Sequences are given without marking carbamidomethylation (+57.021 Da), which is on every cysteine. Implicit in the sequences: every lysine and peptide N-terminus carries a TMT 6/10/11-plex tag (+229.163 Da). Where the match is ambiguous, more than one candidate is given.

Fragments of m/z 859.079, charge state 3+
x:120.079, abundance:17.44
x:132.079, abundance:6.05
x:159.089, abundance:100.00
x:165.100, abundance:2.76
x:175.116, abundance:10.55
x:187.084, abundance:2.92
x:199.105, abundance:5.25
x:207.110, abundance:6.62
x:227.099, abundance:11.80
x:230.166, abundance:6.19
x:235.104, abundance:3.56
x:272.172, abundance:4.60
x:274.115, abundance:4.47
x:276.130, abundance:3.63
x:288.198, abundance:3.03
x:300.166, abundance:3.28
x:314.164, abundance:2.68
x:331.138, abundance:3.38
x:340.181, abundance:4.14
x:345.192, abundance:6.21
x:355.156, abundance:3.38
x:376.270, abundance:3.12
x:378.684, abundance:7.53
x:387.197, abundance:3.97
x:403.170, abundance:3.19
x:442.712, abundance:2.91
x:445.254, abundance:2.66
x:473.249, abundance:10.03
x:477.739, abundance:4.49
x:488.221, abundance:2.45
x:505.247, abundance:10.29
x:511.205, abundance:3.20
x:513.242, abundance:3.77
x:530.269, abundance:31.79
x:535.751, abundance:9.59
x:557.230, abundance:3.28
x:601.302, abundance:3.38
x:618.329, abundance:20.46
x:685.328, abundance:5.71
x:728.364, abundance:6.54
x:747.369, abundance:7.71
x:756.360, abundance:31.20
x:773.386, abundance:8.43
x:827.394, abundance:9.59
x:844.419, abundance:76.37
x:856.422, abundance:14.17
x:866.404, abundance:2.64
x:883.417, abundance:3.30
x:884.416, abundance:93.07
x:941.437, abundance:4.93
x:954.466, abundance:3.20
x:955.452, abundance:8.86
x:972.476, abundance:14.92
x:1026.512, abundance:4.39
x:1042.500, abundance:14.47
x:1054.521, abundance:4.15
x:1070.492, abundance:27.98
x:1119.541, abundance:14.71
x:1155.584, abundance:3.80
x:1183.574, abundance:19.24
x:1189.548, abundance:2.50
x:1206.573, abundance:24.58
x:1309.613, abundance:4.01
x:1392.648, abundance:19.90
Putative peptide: DQGPEQWLWSFQPELGCLR - 99%
Formula: C114[13C]4H172N29[15N]O33S | Calculated mass: 2574.2528 Da | Bonds covered: 16 of 18 | Taxon: Mus musculus | Observed mass: 2574.215 Da
Peak identities: 120.079 imm(F); 159.089 imm(W); 175.116 y1; 199.105 internal-PE-CO; 207.110 internal-SF-CO; 227.099 internal-PE; 230.166 cleaved tag; 235.104 internal-SF; 272.172 internal-WL-CO; 274.115 internal-WS; 276.130 internal-FQ; 288.198 y2; 300.166 internal-WL; 331.138 internal-LGC; 340.181 internal-PEL; 345.192 b1; 355.156 internal-PEQ; 387.197 internal-LWS; 445.254 a2; 473.249 b2; 477.739 y8-H2O 2+; 488.221 y4-NH3; 505.247 y4; 513.242 b3-NH3; 530.269 b3; 557.230 internal-PELGC; 601.302 y5-NH3; 618.329 y5; 728.364 a5; 747.369 y6; 756.360 b5; 827.394 y7-NH3; 844.419 y7; 856.422 a6; 866.404 b6-H2O; 884.416 b6; 954.466 y8-H2O; 955.452 y8-NH3; 972.476 y8; 1042.500 a7; 1070.492 b7; 1119.541 y9; 1155.584 a8; 1183.574 b8; 1189.548 y10-NH3; 1206.573 y10; 1392.648 y11

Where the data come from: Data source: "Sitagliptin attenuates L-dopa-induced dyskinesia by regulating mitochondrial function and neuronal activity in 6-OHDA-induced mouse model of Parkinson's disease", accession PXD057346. Species: Mus musculus. Protease: trypsin. Spectra were acquired by HCD fragmentation; the instrument was Orbitrap Exploris 240.